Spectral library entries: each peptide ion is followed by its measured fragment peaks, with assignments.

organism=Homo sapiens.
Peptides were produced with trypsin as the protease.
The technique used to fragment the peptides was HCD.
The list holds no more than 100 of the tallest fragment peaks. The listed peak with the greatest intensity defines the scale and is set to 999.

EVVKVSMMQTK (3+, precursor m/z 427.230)
[101.072]=72(imm Q)  [102.056]=130(a(1))
[104.053]=293(imm M)  [110.072]=215
[112.087]=22  [115.087]=20
[116.071]=29(y(2)-NH3++)  [117.103]=19
[120.081]=96  [129.103]=999(y(1)-H2O)
[130.050]=19  [130.087]=108(y(1)-NH3)
[136.076]=48  [138.092]=45
[143.082]=48  [143.118]=30
[147.113]=117(y(1))  [149.075]=37
[153.102]=28  [155.118]=33
[156.103]=25  [157.098]=19
[158.092]=38  [164.119]=22
[171.113]=47  [171.150]=89
[173.129]=25  [175.119]=226
[183.113]=332  [183.149]=72
[185.092]=30  [185.165]=29
[187.090]=19  [187.108]=22
[191.085]=35  [199.144]=43
[199.181]=36  [201.124]=131(a(2))
[203.128]=33  [209.140]=108
[210.161]=21  [211.108]=37(b(2)-H2O)
[212.103]=62  [213.087]=44
[219.080]=27  [226.119]=24
[228.136]=36  [228.171]=128
[230.114]=37  [230.151]=47(y(2)-H2O)
[237.135]=200  [243.080]=20
[248.161]=194(y(2))  [256.166]=30
[260.107]=82  [268.141]=42
[269.124]=33  [286.151]=92
[297.190]=19(int KVS-H2O)  [303.178]=122
[310.177]=35(b(3)-H2O)  [315.202]=35(int KVS)
[318.193]=282  [336.203]=283
[340.199]=28  [342.130]=39
[343.198]=19  [358.209]=119(y(3)-H2O)
[359.192]=171(y(3)-NH3)  [361.148]=28
[376.220]=72(y(3))  [385.220]=23
[402.247]=291  [438.271]=25(b(4)-H2O)
[441.199]=40  [459.294]=29
[472.221]=32  [476.285]=21
[476.751]=31(y(8)++)  [489.240]=21
[501.315]=383  [507.258]=225(y(4))
[509.345]=23  [519.330]=80
[525.307]=32  [537.340]=105(b(5)-H2O)
[548.284]=64  [578.257]=41
[600.385]=70  [606.362]=39
[624.373]=59(b(6)-H2O)  [638.301]=83(y(5))
[649.328]=24  [677.326]=138
[707.323]=24(y(6)-H2O)  [725.333]=137(y(6))
[727.325]=19  [741.404]=23
[776.393]=34  [824.400]=103(y(7))
ID confidence: 99%

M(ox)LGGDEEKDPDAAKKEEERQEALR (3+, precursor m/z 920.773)
[169.133]=34  [175.119]=51(y(1))
[233.132]=132(a(2))  [261.127]=66(b(2))
[318.148]=35(b(3))  [359.241]=40(y(3))
[386.726]=44(y(6)++)  [451.247]=49(y(7)++)
[454.969]=11  [490.197]=50(b(5))
[515.770]=11(y(8)++)  [580.796]=14
[601.233]=10(b(6)-H2O)  [619.245]=10(b(6))
[644.335]=30(y(10)++)  [708.382]=10(y(11)++)
[731.285]=17  [744.058]=14
[746.365]=14  [748.289]=15(b(7))
[752.041]=19  [757.711]=19
[759.375]=11  [759.700]=12
[770.902]=15(y(13)-NH3++)  [779.421]=191(y(13)++)
[815.063]=15(y(21)+++)  [815.392]=42(y(21)+++ 13C)
[834.069]=220(y(22)+++)  [841.916]=12
[856.469]=12  [871.768]=43(y(23)+++)
[872.096]=80(y(23)+++ 13C)  [872.441]=51
[875.774]=13  [876.959]=16(y(15)-NH3++)
[884.422]=79  [885.106]=70
[885.461]=734(y(15)++)  [885.773]=18
[887.769]=36  [890.435]=29
[890.779]=67  [893.445]=52
[893.770]=127  [899.443]=999(parent-CH4SO+++)
[901.096]=12  [909.427]=14
[914.776]=149(parent-H2O+++)  [927.393]=55
[928.415]=17  [934.482]=31
[942.971]=158(y(16)++)  [991.402]=136(b(9))
[1007.025]=108(y(17)++)  [1008.015]=65
[1071.544]=88(y(18)++)  [1127.561]=19(y(19)-NH3++)
[1128.041]=14  [1136.069]=62(y(19)++)
[1136.560]=111  [1137.577]=35
[1185.083]=14  [1193.580]=47(y(20)++)
[1202.056]=18  [1203.494]=37(b(11))
[1222.088]=38(y(21)++)  [1222.571]=59
[1242.092]=18(y(22)-NH3++)  [1250.613]=100(y(22)++)
[1251.099]=157  [1251.577]=102
[1252.121]=42  [1282.638]=13
[1294.145]=14
ID confidence: 99%

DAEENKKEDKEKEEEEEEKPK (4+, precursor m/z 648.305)
[102.055]=53(imm E)  [129.102]=212(y(1)-H2O)
[141.065]=25  [159.076]=443(a(2))
[187.070]=292(b(2))  [226.154]=40(y(2)-H2O)
[244.164]=190(y(2))  [316.114]=72(b(3))
[371.186]=27(y(6)-H2O++)  [372.262]=44(y(3))
[472.721]=43(b(8)++)  [501.302]=60(y(4))
[509.233]=26(y(8)++)  [525.240]=30(b(13)+++)
[530.231]=44(b(9)++)  [549.589]=47(y(13)+++)
[562.234]=23  [568.264]=39(b(14)+++)
[586.927]=25  [592.598]=24
[594.280]=25(b(10)++)  [597.286]=42
[597.535]=61  [601.787]=102(y(19)++++)
[602.040]=77(y(19)++++ 13C)  [610.546]=26
[611.273]=105(b(15)+++)  [615.044]=51
[615.287]=89  [615.545]=68
[619.547]=223(y(20)++++)  [619.798]=332(y(20)++++ 13C)
[622.042]=25  [629.044]=31
[629.288]=46(y(10)-NH3++)  [630.348]=91(y(5))
[635.299]=46(y(15)+++)  [637.560]=27
[639.294]=99  [639.547]=111
[639.796]=156  [643.800]=666(parent-H2O++++)
[644.050]=999(parent-NH3++++)  [644.300]=714(parent-NH3++++ 13C)
[644.959]=27  [654.290]=102(b(16)+++)
[654.941]=24  [669.899]=26
[678.002]=30(y(16)+++)  [678.341]=45(y(16)+++ 13C)
[697.311]=36(b(17)+++)  [697.638]=60
[699.887]=24  [702.327]=29(y(11)++)
[702.838]=24  [709.995]=23
[710.348]=63  [716.018]=101(y(17)+++)
[753.027]=97  [759.033]=219(y(18)+++)
[759.370]=384(y(18)+++ 13C)  [766.375]=50(y(12)++)
[783.015]=68(b(19)+++)  [790.033]=39
[796.042]=212  [797.025]=32
[802.046]=608(y(19)+++)  [810.584]=27
[815.377]=38(b(7))  [821.364]=71
[822.048]=59  [823.381]=52
[823.886]=119(y(13)++)  [824.920]=28
[825.726]=38(y(20)+++)  [826.385]=40
[829.048]=44  [851.885]=46(b(14)++)
[871.661]=29  [872.102]=32
[875.713]=23  [879.909]=23(y(14)-NH3++)
[887.890]=26  [888.422]=102(y(7))
[888.912]=33  [908.248]=32
[911.029]=32  [916.391]=34
[917.964]=25  [944.409]=26
[952.942]=31  [953.634]=29
[980.932]=29(b(16)++)  [1016.958]=23
[1017.453]=34  [1036.423]=24
[1045.450]=48(b(17)++)  [1081.486]=33
[1109.970]=75(b(18)++)  [1146.511]=30(y(9))
ID confidence: 99%

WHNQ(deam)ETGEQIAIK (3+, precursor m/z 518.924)
[110.072]=57(imm H)  [129.066]=34
[129.102]=121(y(1)-H2O)  [130.050]=42
[130.086]=155(y(1)-NH3)  [132.081]=40
[141.066]=46(int TG-H2O)  [147.113]=301(y(1))
[149.045]=95  [157.133]=50(int IA-CO)
[159.076]=91(int TG)  [159.091]=153(imm W)
[167.055]=181  [170.045]=43
[170.060]=68  [185.128]=47(int IA)
[187.071]=119(int GE)  [213.087]=31
[223.064]=39  [224.117]=33
[225.042]=30  [239.095]=93
[241.082]=30  [252.109]=59(int HN)
[258.108]=42(int EQ)  [260.197]=177(y(2))
[275.606]=34(b(4)-NH3++)  [277.687]=46
[281.051]=88  [288.119]=30(int ETG)
[296.156]=34  [299.062]=999
[307.119]=77  [313.186]=58(int QIA)
[315.130]=94(int GEQ)  [317.125]=36
[324.146]=354(b(2))  [326.131]=37
[331.122]=51  [331.234]=309(y(3))
[334.644]=52  [340.125]=50(b(5)-NH3++)
[344.977]=178  [353.184]=55
[358.642]=43  [359.029]=130
[367.649]=36  [372.639]=32
[373.135]=40(int NQ(deam)E)  [381.151]=58(int HNQ(deam))
[390.157]=41(b(6)-H2O++)  [390.653]=38(b(6)-NH3++)
[396.159]=34  [399.164]=39(b(6)++)
[404.673]=34  [409.146]=52
[410.155]=29  [415.037]=216
[416.178]=29(int TGEQ)  [418.670]=44(b(7)-H2O++)
[421.161]=34(b(3)-NH3)  [424.219]=32
[428.213]=31(int GEQI)  [438.189]=118(b(3))
[444.318]=243(y(4))  [483.189]=46(b(8)-H2O++)
[492.191]=42(b(8)++)  [499.252]=95
[507.245]=34  [510.195]=49(int HNQ(deam)E)
[512.921]=31(parent-H2O+++)  [522.209]=35
[539.230]=31  [547.220]=61(b(9)-H2O++)
[549.221]=35(b(4)-H2O)  [550.204]=69(b(4)-NH3)
[554.367]=74  [555.353]=149(y(5)-NH3)
[567.232]=204(b(4))  [572.377]=277(y(5))
[600.293]=41  [650.269]=46
[651.253]=33  [668.268]=42
[678.261]=35(b(5)-H2O)  [679.246]=74(b(5)-NH3)
[683.409]=44(y(6)-H2O)  [696.273]=253(b(5))
[701.419]=181(y(6))  [740.428]=55(y(7)-H2O)
[758.440]=553(y(7))  [779.310]=59(b(6)-H2O)
[797.314]=47(b(6))  [836.330]=53(b(7)-H2O)
[854.339]=74(b(7))  [859.488]=193(y(8))
[965.372]=32(b(8)-H2O)  [983.386]=46(b(8))
[1093.457]=37  [1111.443]=68(b(9))
ID confidence: 95%